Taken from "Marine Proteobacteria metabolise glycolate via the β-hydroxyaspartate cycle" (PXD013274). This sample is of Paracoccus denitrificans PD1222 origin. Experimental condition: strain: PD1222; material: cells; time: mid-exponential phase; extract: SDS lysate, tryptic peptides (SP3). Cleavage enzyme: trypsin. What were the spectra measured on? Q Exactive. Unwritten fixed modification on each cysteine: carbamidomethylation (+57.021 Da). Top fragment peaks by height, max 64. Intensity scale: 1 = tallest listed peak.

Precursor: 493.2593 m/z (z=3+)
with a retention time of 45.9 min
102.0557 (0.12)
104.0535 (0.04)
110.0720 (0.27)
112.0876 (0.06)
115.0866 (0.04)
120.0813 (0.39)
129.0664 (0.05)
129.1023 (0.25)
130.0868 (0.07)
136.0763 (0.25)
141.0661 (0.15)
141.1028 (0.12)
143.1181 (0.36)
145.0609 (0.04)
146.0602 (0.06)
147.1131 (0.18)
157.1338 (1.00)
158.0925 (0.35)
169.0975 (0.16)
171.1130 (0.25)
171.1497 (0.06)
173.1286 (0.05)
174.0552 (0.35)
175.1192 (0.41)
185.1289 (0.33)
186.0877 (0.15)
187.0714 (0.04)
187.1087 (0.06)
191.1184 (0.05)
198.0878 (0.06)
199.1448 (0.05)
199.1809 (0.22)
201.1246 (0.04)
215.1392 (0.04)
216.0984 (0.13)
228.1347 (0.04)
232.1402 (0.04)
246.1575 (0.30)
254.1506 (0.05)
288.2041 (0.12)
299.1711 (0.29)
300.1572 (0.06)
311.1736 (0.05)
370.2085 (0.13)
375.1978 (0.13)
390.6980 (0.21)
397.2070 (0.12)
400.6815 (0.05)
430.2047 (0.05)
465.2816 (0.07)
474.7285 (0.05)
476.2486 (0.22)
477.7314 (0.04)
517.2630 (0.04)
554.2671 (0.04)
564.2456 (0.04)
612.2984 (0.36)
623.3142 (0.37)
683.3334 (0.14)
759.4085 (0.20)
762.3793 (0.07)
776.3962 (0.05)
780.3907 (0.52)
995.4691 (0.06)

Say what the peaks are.
129.1023 y1-H2O, 130.0868 y1-NH3, 136.0763 imm(Y), 147.1131 y1, 157.1338 a2, 185.1289 b2, 299.1711 b3, 370.2085 b4, 390.6980 y7(2+), 397.2070 y3, 465.2816 b5-H2O, 612.2984 y5, 683.3334 y6, 762.3793 y7-H2O, 780.3907 y7, 995.4691 y9

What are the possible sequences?
ALNALTNPATNSYK (prob. 0.99)

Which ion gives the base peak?
m/z 157.1338 is labelled a2, which refers to the first 2 residues (AL), charge 1+, minus CO.

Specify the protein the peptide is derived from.
Glutamine synthetase (Pden_4462, A1BAI2), residues 307 to 320.